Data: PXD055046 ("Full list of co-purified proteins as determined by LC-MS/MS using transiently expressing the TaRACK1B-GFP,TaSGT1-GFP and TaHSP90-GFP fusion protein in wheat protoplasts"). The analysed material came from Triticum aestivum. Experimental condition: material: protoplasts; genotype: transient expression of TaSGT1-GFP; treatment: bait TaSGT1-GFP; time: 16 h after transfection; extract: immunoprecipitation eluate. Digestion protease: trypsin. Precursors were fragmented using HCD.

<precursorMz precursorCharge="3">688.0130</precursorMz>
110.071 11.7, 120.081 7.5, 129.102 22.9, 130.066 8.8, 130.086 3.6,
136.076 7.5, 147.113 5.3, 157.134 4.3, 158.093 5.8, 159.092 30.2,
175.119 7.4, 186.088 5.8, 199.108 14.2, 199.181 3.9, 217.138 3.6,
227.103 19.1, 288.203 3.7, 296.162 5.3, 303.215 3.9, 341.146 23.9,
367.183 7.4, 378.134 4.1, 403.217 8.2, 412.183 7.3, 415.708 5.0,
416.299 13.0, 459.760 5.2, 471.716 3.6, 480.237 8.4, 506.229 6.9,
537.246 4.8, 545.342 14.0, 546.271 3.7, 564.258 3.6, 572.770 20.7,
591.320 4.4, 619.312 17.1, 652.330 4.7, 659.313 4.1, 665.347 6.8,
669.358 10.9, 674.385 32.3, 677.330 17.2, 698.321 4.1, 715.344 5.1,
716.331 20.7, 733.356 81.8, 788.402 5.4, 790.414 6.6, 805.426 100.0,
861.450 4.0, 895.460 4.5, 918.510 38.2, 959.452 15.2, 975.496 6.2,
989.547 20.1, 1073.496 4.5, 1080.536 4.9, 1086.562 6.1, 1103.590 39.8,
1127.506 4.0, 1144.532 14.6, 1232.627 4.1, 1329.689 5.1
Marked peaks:
147.113 y_1
303.215 y_2
416.299 y_3
545.342 y_4
674.385 y_5
805.426 y_6
403.217 y_6++
918.510 y_7
459.760 y_7++
989.547 y_8
1103.590 y_9
1232.627 y_10
1329.689 y_11
665.347 y_11++
506.229 b_4
619.312 b_5
733.356 b_6
367.183 b_6++
415.708 b_7++
959.452 b_8
1073.496 b_9
537.246 b_9++
1144.532 b_10
572.770 b_10++
129.102 y_1-H2O
130.086 y_1-NH3
788.402 y_6-NH3
1086.562 y_9-NH3
669.358 b_6-CH4SO
715.344 b_6-H2O
716.331 b_6-NH3
471.716 b_8-NH3++
1080.536 b_10-CH4SO
1127.506 b_10-NH3
564.258 b_10-NH3++
591.320 a_5
158.093 int. NA-CO
186.088 int. NA
199.108 int. PE-CO
227.103 int. PE
341.146 int. NPE
378.134 int. TM[Oxidation]E
412.183 int. PENA
Peptide matches:
1. KTM[Oxidation]EINPENAIMEELRK (very high)
Precursor mass error: -3.0 ppm
Intensity explained: 80%
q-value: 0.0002
Observed mass: 2061.017 Da